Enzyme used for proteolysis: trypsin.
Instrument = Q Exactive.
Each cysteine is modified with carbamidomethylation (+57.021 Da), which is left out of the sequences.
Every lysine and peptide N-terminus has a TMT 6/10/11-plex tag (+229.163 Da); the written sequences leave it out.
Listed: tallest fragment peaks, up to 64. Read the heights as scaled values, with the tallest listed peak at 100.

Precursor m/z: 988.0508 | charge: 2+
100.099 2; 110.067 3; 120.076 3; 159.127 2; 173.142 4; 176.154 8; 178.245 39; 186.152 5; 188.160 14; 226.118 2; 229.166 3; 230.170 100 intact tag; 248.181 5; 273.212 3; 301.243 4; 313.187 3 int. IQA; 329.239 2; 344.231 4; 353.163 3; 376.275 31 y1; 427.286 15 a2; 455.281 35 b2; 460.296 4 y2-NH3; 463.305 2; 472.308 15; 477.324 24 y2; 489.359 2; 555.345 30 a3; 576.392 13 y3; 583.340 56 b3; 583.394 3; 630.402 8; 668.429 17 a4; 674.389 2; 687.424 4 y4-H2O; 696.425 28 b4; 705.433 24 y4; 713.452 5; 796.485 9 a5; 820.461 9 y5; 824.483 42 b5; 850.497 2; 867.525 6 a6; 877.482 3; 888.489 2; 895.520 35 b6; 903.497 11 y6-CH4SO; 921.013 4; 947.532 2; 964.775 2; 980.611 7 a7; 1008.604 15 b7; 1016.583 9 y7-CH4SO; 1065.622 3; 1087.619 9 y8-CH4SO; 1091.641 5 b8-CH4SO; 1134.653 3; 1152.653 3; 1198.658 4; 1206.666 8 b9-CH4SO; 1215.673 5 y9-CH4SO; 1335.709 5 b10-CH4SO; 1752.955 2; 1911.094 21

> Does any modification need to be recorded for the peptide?
Yes, the following: oxidation on M8.

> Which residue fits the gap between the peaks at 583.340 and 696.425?
The gap equals 113.085 and corresponds to leucine or isoleucine (L/I), which has a residue mass of 113.084.

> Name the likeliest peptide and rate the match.
PQQIQALM[+15.9949]DEVTK, high, 99%